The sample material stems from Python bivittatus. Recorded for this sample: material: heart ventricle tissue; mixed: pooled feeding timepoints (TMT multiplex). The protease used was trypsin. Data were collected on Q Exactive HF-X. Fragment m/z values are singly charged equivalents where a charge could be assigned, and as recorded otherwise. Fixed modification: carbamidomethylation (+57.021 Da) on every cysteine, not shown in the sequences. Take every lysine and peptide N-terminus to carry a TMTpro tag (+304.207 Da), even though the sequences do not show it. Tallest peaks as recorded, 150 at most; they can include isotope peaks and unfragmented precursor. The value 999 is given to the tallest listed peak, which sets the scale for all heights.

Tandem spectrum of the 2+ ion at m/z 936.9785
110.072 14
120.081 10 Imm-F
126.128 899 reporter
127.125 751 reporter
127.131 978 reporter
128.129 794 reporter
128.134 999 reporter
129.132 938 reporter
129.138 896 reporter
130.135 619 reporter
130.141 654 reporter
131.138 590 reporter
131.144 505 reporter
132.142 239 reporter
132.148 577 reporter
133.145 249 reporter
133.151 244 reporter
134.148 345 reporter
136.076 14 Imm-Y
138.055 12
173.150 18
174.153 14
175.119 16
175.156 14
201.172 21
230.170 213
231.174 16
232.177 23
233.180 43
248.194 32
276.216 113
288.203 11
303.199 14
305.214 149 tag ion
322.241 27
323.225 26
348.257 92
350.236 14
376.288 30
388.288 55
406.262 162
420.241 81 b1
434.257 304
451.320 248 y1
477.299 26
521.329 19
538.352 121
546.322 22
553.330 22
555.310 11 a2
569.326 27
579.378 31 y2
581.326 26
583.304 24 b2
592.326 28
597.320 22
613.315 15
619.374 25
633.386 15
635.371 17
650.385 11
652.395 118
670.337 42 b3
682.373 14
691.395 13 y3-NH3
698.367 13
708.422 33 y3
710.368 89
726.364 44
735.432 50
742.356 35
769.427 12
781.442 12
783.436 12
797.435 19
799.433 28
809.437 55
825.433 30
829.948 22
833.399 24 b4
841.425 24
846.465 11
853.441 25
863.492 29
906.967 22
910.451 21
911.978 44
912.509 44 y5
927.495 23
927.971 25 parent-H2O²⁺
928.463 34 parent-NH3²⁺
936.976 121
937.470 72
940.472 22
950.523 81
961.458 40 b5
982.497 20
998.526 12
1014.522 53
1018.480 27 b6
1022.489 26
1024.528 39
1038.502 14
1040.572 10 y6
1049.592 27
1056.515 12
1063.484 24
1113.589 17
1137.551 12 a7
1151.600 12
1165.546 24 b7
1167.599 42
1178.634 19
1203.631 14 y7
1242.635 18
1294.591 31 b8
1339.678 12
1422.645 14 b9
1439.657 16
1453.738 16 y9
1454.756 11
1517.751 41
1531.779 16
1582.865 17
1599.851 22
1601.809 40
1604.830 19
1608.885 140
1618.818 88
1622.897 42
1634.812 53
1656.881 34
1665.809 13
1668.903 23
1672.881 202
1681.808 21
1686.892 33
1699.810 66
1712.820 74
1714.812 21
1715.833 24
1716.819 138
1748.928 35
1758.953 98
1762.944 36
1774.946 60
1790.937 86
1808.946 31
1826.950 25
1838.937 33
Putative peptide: DYSYQGFEQK
How sure: 90%
PTMs: only the fixed ones
Elemental formula: C73[13C]14H127N15[15N]4O26
Mass error: -6.7 ppm
Source protein: Cathepsin F-like (LOC103067718, A0A9F2WFH0)
Observed mass: 1871.942 Da